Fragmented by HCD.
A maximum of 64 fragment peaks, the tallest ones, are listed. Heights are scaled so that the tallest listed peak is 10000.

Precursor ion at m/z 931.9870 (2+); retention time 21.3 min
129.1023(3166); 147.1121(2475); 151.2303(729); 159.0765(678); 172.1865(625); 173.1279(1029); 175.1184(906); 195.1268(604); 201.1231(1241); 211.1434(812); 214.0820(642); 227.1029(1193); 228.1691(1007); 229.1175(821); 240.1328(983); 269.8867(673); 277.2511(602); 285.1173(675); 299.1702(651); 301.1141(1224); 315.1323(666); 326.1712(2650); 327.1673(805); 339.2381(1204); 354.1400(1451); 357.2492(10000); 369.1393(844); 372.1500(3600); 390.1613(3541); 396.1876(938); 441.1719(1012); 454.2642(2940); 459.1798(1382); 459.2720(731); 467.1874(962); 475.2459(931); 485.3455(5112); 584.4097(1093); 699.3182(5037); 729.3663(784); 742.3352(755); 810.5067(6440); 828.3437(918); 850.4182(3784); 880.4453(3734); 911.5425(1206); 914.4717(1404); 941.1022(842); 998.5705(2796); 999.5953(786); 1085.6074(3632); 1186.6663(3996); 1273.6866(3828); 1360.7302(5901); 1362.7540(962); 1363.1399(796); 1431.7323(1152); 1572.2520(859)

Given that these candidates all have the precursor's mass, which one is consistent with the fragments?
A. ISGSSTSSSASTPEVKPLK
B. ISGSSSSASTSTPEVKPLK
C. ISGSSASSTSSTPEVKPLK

Answer: C
Matched b and y fragment ions: 8 for A, 9 for B and 12 for C.

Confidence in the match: 0.99
Assigned peaks: 357.2492 [y_3], 810.5067 [y_7], 1360.7302 [y_13], 485.3455 [y_4], 1186.6663 [y_11], 1273.6866 [y_12], 850.4182 [b_18-NH3++], 1085.6074 [y_10], 129.1023 [y_1-H2O], 454.2642 [PEVK internal], 998.5705 [y_9], 326.1712 [PEV internal], 147.1121 [y_1], 201.1231 [b_2], 911.5425 [y_8], 339.2381 [y_3-H2O], 227.1029 [PE internal], 584.4097 [y_5], 173.1279 [a_2], 228.1691 [VK internal], 240.1328 [b_3-H2O], 229.1175 [EV internal], 211.1434 [PL internal], 327.1673 [b_4-H2O], 159.0765 [SA internal]